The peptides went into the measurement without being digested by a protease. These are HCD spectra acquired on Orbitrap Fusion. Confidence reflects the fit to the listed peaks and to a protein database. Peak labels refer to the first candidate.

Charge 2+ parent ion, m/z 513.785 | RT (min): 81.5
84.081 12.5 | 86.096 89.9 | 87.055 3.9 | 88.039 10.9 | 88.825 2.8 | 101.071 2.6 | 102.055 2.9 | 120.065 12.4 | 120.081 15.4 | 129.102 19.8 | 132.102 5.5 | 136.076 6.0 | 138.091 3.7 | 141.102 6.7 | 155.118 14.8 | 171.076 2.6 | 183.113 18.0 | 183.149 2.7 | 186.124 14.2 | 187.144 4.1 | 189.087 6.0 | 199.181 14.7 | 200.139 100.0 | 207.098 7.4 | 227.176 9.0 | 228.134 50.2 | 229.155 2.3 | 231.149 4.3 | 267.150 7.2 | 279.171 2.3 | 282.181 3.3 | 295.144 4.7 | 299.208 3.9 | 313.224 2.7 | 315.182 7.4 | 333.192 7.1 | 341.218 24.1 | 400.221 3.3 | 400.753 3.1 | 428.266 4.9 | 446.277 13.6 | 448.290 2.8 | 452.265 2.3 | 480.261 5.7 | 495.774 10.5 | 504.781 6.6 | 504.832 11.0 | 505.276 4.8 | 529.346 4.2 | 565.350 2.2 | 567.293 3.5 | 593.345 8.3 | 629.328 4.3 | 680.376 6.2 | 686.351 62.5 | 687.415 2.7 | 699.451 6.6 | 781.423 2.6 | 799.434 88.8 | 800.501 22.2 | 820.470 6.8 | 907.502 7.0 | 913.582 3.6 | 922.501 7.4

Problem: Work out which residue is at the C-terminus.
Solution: The residue is threonine (T).

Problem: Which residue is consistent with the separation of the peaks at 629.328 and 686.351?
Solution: The interval measures 57.023 and matches glycine (G), residue mass 57.021.

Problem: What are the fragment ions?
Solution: 120.065 y1 +T, 207.098 y2 +S, 629.328 y5 +KFF, 686.351 y6 +G, 799.434 y7 +I, 400.221 y7++, 228.134 b2 +NL, 341.218 b3 +I, 820.470 b7, 907.502 b8 +S, 102.055 y1-H2O, 189.087 y2-H2O, 781.423 y7-H2O, 87.055 a1, 200.139 a2, 313.224 a3, 504.781 parent-H2O++, 505.276 parent-NH3++, 186.124 GK internal, 199.181 LI-CO internal, 227.176 LI internal, 267.150 FF-CO internal, 295.144 FF internal, 299.208 IGK internal, 333.192 GKF internal, 446.277 IGKF internal, 480.261 GKFF internal, 84.081 imm. K-NH3, 86.096 imm. L/I, 120.081 imm. F

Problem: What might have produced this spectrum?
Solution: NLIGKFFST
Confidence: 99%